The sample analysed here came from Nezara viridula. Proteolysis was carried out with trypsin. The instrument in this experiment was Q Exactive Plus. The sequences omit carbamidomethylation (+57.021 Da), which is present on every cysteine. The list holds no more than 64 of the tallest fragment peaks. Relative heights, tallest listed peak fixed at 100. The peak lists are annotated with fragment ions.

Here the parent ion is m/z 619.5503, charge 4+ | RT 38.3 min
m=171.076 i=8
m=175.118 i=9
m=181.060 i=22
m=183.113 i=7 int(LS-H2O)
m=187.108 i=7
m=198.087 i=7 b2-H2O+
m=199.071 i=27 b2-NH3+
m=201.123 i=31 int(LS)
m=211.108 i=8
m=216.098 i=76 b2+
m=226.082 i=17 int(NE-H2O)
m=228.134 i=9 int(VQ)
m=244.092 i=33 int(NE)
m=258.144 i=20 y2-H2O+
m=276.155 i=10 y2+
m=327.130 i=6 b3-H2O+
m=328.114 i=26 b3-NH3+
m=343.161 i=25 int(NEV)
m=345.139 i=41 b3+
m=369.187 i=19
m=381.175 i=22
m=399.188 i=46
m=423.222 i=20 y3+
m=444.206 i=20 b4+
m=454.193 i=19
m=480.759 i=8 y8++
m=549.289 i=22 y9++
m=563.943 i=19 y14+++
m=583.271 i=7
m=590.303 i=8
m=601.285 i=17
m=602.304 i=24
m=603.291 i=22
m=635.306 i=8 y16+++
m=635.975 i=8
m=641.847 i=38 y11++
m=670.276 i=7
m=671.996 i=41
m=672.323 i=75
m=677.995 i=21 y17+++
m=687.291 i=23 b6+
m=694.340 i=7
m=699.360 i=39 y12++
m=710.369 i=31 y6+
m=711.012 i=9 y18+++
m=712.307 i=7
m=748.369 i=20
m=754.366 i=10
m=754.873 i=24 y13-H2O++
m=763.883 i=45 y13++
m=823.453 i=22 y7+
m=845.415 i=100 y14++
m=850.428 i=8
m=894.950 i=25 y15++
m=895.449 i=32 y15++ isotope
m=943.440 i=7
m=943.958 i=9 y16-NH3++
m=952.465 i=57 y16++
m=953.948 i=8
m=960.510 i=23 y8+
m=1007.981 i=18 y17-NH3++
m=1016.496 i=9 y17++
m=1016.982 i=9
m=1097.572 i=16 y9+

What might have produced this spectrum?
TNEVQDVYEDGKHHLSSIFEK
Confidence: very strong, 99%

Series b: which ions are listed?
b2, b3, b4 and b6.

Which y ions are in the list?
y2, y3, y6, y7, y8, y9, y11, y12, y13, y14, y15, y16, y17 and y18.